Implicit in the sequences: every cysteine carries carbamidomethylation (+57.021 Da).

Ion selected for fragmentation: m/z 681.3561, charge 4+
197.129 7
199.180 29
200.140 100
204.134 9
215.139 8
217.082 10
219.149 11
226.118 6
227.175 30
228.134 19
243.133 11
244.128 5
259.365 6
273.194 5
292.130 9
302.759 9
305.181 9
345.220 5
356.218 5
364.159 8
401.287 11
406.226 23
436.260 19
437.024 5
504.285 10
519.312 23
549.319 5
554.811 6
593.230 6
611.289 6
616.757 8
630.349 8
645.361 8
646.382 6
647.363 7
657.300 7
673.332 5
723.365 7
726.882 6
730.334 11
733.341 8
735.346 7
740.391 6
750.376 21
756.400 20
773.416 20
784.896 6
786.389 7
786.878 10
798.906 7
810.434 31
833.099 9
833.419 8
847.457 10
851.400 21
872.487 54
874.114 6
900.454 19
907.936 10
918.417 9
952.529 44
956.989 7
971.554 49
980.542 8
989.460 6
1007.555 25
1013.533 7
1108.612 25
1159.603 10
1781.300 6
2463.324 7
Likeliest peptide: IDKPGAASEDELRNVFGLYQLTTGK
ID confidence: 0.90
PTMs: none
Elemental formula: C120H192N32O40
Cleavages seen: 9 of 24
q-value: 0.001
Species: Drosophila melanogaster
Order not fixed by the main ion series: I1-S8, E9-F16, G24-K25
Ion assignments: y2+ = 204.134, y3+ = 305.181, y4+ = 406.226, b4-H2O+ = 436.260, y5+ = 519.312, y6-NH3+ = 630.349, y6+ = 647.363, b8-NH3+ = 723.365, b8+ = 740.391, y7+ = 810.434, b17++ = 900.454, b18++ = 956.989, y9+ = 980.542

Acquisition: The sample under study is from Drosophila melanogaster. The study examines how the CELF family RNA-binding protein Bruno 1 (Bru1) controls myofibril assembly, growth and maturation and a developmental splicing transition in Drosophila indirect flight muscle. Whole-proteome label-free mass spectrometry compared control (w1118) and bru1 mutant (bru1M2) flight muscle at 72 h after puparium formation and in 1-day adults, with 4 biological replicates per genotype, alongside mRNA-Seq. The sample: material: flight muscle. Protease for the digest: trypsin. Instrument: Q Exactive HF, HCD.